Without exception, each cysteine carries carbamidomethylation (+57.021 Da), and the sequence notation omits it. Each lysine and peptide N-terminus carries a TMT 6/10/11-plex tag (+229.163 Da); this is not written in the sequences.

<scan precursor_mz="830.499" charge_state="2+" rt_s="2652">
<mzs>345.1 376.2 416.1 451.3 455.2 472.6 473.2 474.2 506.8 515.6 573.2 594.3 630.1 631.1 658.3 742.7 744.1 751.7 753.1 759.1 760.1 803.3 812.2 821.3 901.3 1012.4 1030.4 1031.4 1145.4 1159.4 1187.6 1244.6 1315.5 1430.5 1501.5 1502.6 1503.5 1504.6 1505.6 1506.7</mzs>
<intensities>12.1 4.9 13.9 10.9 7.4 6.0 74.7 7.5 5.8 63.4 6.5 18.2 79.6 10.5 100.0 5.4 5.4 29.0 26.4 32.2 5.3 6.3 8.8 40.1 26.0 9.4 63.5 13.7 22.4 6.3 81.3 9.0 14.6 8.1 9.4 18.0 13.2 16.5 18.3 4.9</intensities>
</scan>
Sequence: DAVDEAKPK [99%]
PTMs: only the fixed ones; Molecular formula: C65[13C]12H129N14[15N]3O22; Monoisotopic mass: 1658.9812 Da; Intensity explained: 82%; Protein match: Neuromodulin (Gap43, P06837); Organism: Mus musculus
What each peak is:
mz,ion
345.1,b1
376.2,y1
416.1,b2
451.3,y4^2+
455.2,y2-H2O
473.2,y2
474.2,y2 13C
506.8,y5-H2O^2+
515.6,y5^2+
573.2,y6^2+
594.3,b7^2+
630.1,b4
631.1,b4 13C
658.3,y8^2+
759.1,b5
760.1,b5 13C
812.2,b6-H2O or y3-H2O
821.3,precursor-H2O^2+
901.3,y4
1012.4,y5-H2O
1030.4,y5
1031.4,y5 13C
1145.4,y6
1159.4,a7
1187.6,b7
1244.6,y7
1315.5,y8

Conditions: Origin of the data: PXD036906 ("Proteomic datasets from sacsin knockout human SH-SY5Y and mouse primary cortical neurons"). Taxon: Mus musculus. Digested with trypsin. The method of fragmentation was CID. Expect fragment mass errors of up to 0.5 m/z.